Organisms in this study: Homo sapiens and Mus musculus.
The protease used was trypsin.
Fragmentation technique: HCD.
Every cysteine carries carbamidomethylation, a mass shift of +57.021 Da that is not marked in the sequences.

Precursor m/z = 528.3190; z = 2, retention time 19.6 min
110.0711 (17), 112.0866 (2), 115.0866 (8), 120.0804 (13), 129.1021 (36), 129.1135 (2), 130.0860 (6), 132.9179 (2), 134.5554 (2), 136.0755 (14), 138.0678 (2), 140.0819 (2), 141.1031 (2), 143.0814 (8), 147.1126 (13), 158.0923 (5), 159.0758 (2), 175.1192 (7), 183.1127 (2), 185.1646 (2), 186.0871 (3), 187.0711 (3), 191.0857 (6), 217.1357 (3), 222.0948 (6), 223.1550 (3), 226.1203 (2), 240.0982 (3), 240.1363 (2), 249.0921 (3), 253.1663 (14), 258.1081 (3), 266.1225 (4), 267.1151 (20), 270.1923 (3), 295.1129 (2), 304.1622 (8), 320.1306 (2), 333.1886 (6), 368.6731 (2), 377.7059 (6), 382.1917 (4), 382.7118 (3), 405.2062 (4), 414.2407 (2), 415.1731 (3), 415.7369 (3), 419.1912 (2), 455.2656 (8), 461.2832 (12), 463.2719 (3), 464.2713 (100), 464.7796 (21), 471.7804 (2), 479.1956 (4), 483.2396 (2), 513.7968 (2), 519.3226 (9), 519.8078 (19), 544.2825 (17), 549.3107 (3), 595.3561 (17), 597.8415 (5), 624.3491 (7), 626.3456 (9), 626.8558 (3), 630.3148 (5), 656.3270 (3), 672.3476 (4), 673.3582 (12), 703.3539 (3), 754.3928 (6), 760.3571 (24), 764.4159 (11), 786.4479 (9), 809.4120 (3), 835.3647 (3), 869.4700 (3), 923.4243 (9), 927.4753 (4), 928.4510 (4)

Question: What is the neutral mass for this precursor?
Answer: Taking the proton mass 1.00728 off the m/z and then multiplying by 2 gives 1054.623 Da.

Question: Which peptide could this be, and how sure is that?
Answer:
1. LRLPDASRK (98%)

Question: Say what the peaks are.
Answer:
mz,ion
147.1126,y1
461.2832,y4
673.3582,y6
786.4479,y7
471.7804,y8^2+
270.1923,b2
595.3561,b5
455.2656,b8^2+
129.1021,y1-18
130.0860,y1-17
253.1663,b2-17
519.8078,parent-17^2+
112.0866,immonium R-17
129.1135,immonium R